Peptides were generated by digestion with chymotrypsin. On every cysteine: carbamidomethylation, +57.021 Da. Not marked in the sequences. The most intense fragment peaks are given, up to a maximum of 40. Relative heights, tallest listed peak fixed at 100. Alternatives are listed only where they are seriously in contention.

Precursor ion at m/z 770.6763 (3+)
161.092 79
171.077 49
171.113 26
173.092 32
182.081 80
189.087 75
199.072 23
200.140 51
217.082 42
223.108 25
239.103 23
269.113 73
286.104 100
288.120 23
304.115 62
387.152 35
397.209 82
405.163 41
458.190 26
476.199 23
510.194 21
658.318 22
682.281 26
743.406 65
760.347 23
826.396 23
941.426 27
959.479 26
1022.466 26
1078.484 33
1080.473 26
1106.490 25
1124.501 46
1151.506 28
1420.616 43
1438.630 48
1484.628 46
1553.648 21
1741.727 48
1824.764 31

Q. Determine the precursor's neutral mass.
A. Computed: 2309.007 Da. Method: (m/z − 1.00728) × 3.

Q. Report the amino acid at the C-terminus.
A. The residue is tyrosine (Y).

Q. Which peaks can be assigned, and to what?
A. 182.081 = y1 +Y; 269.113 = y2 +S; 397.209 = y3 +K; 826.396 = y8; 941.426 = y9 +D; 1078.484 = y10 +H; 189.087 = b2 +TS; 304.115 = b3 +D; 405.163 = b4 +T; 476.199 = b5 +A; 1484.628 = b14; 1741.727 = b17 +AAD; 171.077 = b2-18; 286.104 = b3-18; 387.152 = b4-18; 458.190 = b5-18; 1824.764 = b18-18; 161.092 = a2; 173.092 = TA internal; 199.072 = DT-18 internal; 200.140 = AK internal; 217.082 = DT internal; 288.120 = DTA internal

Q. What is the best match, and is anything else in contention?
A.
  TSDTAENAKENAHDAADTAKSY (confident)

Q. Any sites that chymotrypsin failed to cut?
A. Missed cleavages: none.

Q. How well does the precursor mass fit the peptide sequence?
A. +1.2 ppm, based on a calculated m/z of 770.6754.